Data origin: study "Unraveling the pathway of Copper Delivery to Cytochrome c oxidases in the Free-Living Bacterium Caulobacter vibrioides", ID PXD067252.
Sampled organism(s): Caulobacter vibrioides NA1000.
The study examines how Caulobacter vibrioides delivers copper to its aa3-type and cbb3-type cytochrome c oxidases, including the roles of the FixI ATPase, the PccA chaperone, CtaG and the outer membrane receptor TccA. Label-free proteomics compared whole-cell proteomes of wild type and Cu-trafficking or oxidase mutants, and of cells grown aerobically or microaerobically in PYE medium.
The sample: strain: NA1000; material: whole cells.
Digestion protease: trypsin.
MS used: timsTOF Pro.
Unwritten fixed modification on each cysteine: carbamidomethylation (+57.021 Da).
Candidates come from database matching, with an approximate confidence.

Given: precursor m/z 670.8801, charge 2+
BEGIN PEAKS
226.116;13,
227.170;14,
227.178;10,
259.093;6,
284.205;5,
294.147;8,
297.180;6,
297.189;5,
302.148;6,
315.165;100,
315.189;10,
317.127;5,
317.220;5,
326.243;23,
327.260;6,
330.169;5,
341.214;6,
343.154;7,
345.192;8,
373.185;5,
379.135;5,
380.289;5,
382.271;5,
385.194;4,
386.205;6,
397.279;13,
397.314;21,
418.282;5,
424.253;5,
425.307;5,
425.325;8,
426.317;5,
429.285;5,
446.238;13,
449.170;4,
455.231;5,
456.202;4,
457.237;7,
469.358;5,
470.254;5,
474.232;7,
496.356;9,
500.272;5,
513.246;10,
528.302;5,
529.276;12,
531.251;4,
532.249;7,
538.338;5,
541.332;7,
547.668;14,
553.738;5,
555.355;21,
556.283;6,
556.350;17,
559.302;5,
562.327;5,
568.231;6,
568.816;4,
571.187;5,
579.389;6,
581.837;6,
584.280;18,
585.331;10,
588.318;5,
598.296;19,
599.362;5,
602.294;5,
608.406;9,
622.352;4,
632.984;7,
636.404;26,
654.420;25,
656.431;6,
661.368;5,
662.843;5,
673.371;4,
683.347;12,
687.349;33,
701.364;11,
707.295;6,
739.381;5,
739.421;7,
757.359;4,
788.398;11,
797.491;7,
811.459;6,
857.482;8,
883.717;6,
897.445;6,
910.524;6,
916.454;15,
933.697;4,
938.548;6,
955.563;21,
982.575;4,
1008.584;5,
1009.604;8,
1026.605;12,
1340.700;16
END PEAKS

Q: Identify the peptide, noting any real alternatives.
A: LLVVAGTPFGAPGAA, 99%

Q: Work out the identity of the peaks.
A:
227.178 → b2
315.165 → y4
326.243 → b3
373.185 → int PFGA
386.205 → y5
425.307 → b4
496.356 → b5
636.404 → b7-H2O
654.420 → b7
687.349 → y8
788.398 → y9
916.454 → y11
955.563 → b10
1008.584 → b11-H2O
1026.605 → b11

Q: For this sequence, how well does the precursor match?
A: The calculated value is m/z 670.8823, and the resulting error is -3.2 ppm.

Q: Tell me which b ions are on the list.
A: b2, b3, b4, b5, b7, b10 and b11.

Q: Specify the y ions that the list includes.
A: y4, y5, y8, y9 and y11.